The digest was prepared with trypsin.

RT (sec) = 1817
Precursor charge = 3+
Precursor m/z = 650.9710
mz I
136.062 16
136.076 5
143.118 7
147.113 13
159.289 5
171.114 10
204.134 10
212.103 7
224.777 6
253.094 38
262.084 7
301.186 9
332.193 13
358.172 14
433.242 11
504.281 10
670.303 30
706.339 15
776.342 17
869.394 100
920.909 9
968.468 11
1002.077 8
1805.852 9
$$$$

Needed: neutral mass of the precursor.
Using (m/z − 1.00728) × 3, the mass is 1949.891 Da.

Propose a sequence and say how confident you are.
LGTQANNM(ox)HVYSDATGQK - very high, 99%

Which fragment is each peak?
- y1, 147.113
- y3, 332.193
- y4, 433.242
- y5, 504.281
- y7, 706.339
- y8, 869.394
- y9, 968.468
- y14 2+, 776.342
- b2, 171.114
- a2, 143.118
- internal-NM(ox), 262.084
- internal-GTQA, 358.172
- imm. Y, 136.076

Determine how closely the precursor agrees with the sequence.
The theoretical m/z is 650.9707, which gives an error of +0.5 ppm.

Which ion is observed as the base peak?
At m/z 869.394: y8, corresponding to the last 8 residues (YSDATGQK), charge 1+.

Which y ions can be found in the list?
y1, y3, y4, y5, y7, y8, y9 and y14.

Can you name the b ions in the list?
b2.